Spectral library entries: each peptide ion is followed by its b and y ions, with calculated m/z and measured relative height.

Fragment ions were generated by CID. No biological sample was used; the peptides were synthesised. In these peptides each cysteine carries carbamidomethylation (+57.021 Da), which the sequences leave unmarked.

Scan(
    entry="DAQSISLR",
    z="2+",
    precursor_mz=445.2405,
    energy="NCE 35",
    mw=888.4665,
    msms=[(175.119, 6, "y1"), (187.071, 13, "b2"), (288.203, 13, "y2"), (315.130, 20, "b3"), (352.208, 72, "y6^2"), (375.235, 98, "y3"), (387.727, 3, "y7^2"), (402.162, 18, "b4"), (488.319, 28, "y4"), (515.246, 30, "b5"), (575.351, 100, "y5"), (602.278, 8, "b6"), (703.410, 26, "y6"), (715.362, 3, "b7")]
)

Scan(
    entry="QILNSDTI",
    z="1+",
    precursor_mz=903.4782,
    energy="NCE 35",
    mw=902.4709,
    msms=[(355.234, 9, "b3"), (435.209, 6, "y4"), (469.277, 21, "b4"), (549.251, 40, "y5"), (556.309, 11, "b5"), (662.336, 100, "y6"), (671.336, 47, "b6"), (772.384, 98, "b7"), (775.420, 2, "y7")]
)

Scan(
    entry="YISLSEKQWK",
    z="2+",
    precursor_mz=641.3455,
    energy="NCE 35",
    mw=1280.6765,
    msms=[(277.155, 22, "b2"), (333.192, 5, "y2"), (359.698, 5, "y5^2"), (364.187, 9, "b3"), (403.214, 7, "y6^2"), (411.224, 2, "b7^2"), (459.756, 16, "y7^2"), (461.251, 11, "y3"), (503.272, 75, "y8^2"), (559.814, 13, "y9^2"), (568.293, 1, "b9^2"), (589.346, 25, "y4"), (693.345, 2, "b6"), (718.388, 16, "y5"), (805.420, 51, "y6"), (821.440, 9, "b7"), (918.504, 10, "y7"), (949.499, 19, "b8"), (1005.536, 100, "y8"), (1135.578, 19, "b9")]
)

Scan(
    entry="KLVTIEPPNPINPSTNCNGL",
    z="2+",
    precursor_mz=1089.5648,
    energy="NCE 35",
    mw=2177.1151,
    msms=[(341.255, 3, "b3"), (442.302, 2, "b4"), (463.197, 1, "y4"), (545.319, 1, "b10^2"), (555.386, 10, "b5"), (577.240, 3, "y5"), (678.288, 3, "y6"), (684.429, 41, "b6"), (707.409, 1, "b13^2"), (765.320, 2, "y7"), (781.482, 4, "b7"), (858.470, 2, "b16^2"), (862.372, 100, "y8"), (938.485, 4, "b17^2"), (976.415, 44, "y9"), (992.578, 36, "b9"), (995.507, 8, "b18^2"), (1024.017, 22, "b19^2"), (1186.552, 34, "y11"), (1202.714, 39, "b11"), (1300.595, 6, "y12"), (1316.757, 90, "b12"), (1397.648, 3, "y13"), (1413.810, 1, "b13"), (1494.701, 77, "y14"), (1500.842, 3, "b14"), (1601.890, 5, "b15"), (1623.743, 13, "y15"), (1715.933, 2, "b16"), (1736.827, 2, "y16"), (1837.875, 5, "y17")]
)

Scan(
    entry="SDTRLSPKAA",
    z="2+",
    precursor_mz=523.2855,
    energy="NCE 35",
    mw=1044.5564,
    msms=[(161.092, 1, "y2"), (379.196, 4, "b7^2"), (386.240, 8, "y4"), (422.256, 100, "y8^2"), (443.243, 15, "b8^2"), (460.215, 3, "b4"), (473.272, 2, "y5"), (478.762, 62, "b9^2"), (479.769, 2, "y9^2"), (573.299, 4, "b5"), (660.331, 28, "b6"), (885.479, 12, "b8")]
)

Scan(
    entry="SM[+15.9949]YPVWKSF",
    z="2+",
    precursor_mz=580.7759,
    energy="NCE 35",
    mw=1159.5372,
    msms=[(166.086, 3, "y1"), (235.075, 38, "b2"), (253.118, 20, "y2"), (333.684, 11, "y5^2"), (381.213, 38, "y3"), (382.211, 6, "y6^2"), (398.138, 58, "b3"), (454.720, 4, "b7^2"), (463.742, 7, "y7^2"), (495.191, 7, "b4"), (498.236, 36, "b8^2"), (537.260, 6, "y8^2"), (567.293, 33, "y4"), (594.259, 17, "b5"), (666.361, 3, "y5"), (763.414, 100, "y6"), (780.339, 37, "b6"), (908.433, 24, "b7"), (926.477, 54, "y7"), (995.466, 14, "b8")]
)

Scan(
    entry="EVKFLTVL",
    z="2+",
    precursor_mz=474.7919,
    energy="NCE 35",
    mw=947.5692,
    msms=[(229.118, 17, "b2"), (231.170, 100, "y2"), (332.218, 56, "y3"), (359.710, 6, "b6^2"), (360.736, 11, "y6^2"), (409.245, 89, "b7^2"), (410.271, 50, "y7^2"), (445.302, 11, "y4"), (592.370, 22, "y5"), (617.366, 17, "b5"), (718.413, 33, "b6"), (720.465, 56, "y6"), (817.482, 89, "b7")]
)